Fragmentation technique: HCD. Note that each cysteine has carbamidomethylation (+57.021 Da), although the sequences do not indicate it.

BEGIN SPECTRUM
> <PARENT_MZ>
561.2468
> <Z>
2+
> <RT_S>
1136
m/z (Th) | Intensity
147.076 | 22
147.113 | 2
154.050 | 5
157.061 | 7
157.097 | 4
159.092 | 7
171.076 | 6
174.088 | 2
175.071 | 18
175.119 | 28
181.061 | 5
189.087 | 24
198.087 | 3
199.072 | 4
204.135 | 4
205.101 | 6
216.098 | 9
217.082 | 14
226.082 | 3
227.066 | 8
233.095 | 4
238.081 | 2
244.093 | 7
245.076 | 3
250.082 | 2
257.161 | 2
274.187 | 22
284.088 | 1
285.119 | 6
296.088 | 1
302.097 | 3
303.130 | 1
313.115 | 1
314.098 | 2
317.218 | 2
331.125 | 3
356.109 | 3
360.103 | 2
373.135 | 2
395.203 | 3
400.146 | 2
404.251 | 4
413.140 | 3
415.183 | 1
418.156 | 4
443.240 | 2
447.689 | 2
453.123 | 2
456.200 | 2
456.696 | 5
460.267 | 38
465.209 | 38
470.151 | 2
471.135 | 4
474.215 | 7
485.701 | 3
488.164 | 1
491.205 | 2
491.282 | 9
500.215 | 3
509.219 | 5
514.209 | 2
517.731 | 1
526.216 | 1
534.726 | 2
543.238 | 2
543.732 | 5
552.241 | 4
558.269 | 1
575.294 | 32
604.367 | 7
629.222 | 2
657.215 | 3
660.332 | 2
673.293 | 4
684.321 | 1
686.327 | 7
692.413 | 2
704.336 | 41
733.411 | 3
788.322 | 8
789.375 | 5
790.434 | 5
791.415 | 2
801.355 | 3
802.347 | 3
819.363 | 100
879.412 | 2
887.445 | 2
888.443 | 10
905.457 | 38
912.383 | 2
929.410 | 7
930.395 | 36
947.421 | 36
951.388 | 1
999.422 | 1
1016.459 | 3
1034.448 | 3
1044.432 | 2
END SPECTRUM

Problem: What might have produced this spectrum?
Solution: SSQDEDWVR
Est. probability: 99%

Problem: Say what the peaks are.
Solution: 819.363 -> y6+, 704.336 -> y5+, 460.267 -> y3+, 465.209 -> y7-H2O++, 930.395 -> y7-NH3+, 947.421 -> y7+, 575.294 -> y4+, 175.119 -> y1+, 147.076 -> a2+, 274.187 -> y2+, 175.071 -> b2+, 217.082 -> int. DE-CO, 216.098 -> int. SQ, 227.066 -> int. DE-H2O, 159.092 -> Imm-W, 244.093 -> int. QD, 929.410 -> y7-H2O+, 157.061 -> b2-H2O+, 686.327 -> y5-H2O+, 474.215 -> y7++, 285.119 -> b3-H2O+, 509.219 -> y8-NH3++, 418.156 -> b4+, 552.241 -> prec-H2O++, 198.087 -> int. SQ-H2O, 331.125 -> int. SQD, 801.355 -> y6-H2O+, 1034.448 -> y8+, 245.076 -> int. DE, 400.146 -> b4-H2O+, 257.161 -> y2-NH3+, 443.240 -> y3-NH3+, 373.135 -> int. QDE, 360.103 -> int. DED, 303.130 -> b3+, 517.731 -> y8++, 558.269 -> y4-NH3+, 313.115 -> int. SQD-H2O, 488.164 -> int. QDED

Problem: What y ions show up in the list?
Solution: y1, y2, y3, y4, y5, y6, y7 and y8.